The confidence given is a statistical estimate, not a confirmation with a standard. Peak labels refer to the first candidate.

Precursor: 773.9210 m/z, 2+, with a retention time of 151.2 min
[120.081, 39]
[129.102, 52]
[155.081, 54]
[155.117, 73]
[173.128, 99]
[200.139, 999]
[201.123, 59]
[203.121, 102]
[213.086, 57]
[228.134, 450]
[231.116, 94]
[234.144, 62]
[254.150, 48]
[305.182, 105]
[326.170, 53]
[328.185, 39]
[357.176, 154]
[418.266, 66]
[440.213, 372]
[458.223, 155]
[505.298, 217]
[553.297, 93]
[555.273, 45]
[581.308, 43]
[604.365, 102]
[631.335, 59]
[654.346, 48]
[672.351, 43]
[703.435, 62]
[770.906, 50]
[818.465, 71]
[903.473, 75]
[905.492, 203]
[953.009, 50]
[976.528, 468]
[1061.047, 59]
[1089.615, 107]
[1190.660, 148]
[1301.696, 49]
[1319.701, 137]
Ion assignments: 234.144 y2 +SK | 305.182 y3 +A | 418.266 y4 +L | 505.298 y5 +S | 604.365 y6 +V | 703.435 y7 +V | 818.465 y8 +D | 905.492 y9 +S | 976.528 y10 +A | 1089.615 y11 +I | 1190.660 y12 +T | 1319.701 y13 +E | 228.134 b2 +[Carbamidomethyl]-GL | 357.176 b3 +E | 458.223 b4 +T | 129.102 y1-H2O | 1301.696 y13-H2O | 440.213 b4-H2O | 553.297 b5-H2O | 200.139 a2 | 173.128 int SL-CO | 201.123 int SL
Likeliest peptide: [Carbamidomethyl]-GLETIASDVVSLASK (prob. 70%)
Neutral mass: 1545.827 Da

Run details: The material is from Mus musculus. Sample details: genotype: wild type. Enzyme: trypsin. The fragmentation method was HCD, and the measurements were made on Q Exactive Plus.